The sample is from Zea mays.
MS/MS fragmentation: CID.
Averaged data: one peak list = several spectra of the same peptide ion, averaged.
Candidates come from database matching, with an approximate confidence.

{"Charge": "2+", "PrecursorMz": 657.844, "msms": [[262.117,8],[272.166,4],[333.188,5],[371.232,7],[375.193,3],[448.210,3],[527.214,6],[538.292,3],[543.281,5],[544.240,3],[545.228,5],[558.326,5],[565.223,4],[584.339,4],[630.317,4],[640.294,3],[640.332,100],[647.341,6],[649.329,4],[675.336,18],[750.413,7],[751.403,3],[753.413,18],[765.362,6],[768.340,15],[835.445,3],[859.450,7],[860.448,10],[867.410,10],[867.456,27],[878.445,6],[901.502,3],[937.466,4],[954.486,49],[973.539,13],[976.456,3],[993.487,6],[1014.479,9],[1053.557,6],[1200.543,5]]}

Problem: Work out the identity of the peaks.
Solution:
m/z 272.166: y2+ +PR
m/z 371.232: y3+ +V
m/z 543.281: y5+ +GD
m/z 640.332: y6+ +P
m/z 753.413: y7+ +L
m/z 867.456: y8+ +N
m/z 954.486: y9+ +S
m/z 1053.557: y10+ +V
m/z 262.117: b3+ +GGF
m/z 448.210: b5+ +VS
m/z 675.336: b7+ +NL
m/z 937.466: y9-NH3+
m/z 544.240: b6-H2O+
m/z 545.228: b6-NH3+
m/z 647.341: a7+

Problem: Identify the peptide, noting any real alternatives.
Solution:
1. GGFVSNLPGDVPR (secure, 99%)

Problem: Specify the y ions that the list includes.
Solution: y2, y3, y5, y6, y7, y8, y9 and y10.

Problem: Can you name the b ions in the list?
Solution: b3, b5 and b7.

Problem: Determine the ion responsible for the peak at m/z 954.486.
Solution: Ion: y9+. m/z: 954.486. Corresponds to the last 9 residues (SNLPGDVPR), charge 1+.